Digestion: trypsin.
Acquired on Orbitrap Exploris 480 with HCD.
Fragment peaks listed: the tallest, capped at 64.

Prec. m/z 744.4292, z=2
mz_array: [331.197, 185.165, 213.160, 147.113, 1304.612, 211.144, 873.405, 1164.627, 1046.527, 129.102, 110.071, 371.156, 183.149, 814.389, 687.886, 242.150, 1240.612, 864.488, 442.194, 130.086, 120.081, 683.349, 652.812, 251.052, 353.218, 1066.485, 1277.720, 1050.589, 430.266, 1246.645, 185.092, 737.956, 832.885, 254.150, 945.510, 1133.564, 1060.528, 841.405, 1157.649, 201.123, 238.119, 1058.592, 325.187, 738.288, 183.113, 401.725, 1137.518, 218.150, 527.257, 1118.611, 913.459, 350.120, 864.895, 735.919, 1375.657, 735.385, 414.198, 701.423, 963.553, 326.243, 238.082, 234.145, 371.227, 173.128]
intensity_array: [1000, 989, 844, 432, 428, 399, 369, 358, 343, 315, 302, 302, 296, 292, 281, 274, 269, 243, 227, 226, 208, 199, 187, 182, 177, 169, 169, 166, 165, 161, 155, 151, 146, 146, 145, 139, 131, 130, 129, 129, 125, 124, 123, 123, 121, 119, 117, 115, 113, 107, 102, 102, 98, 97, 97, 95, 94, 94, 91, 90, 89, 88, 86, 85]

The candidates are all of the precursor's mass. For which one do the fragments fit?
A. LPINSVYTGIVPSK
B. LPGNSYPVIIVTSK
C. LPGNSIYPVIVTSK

Candidate A, LPINSVYTGIVPSK. Matches among the b and y ions: 15 for A, 5 for B and 5 for C.

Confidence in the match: 99%
Fragment annotation: [(147.11, "y1"), (234.15, "y2"), (331.20, "y3"), (430.27, "y4"), (701.42, "y7"), (864.49, "y8"), (963.55, "y9"), (1050.59, "y10"), (1164.63, "y11"), (1277.72, "y12"), (687.89, "y13(2+)"), (211.14, "b2"), (945.51, "b9"), (1058.59, "b10"), (1157.65, "b11"), (129.10, "y1-H2O"), (130.09, "y1-NH3"), (183.15, "a2"), (735.92, "precursor-NH3(2+)"), (325.19, "int(PIN)"), (371.23, "int(TGIV)")]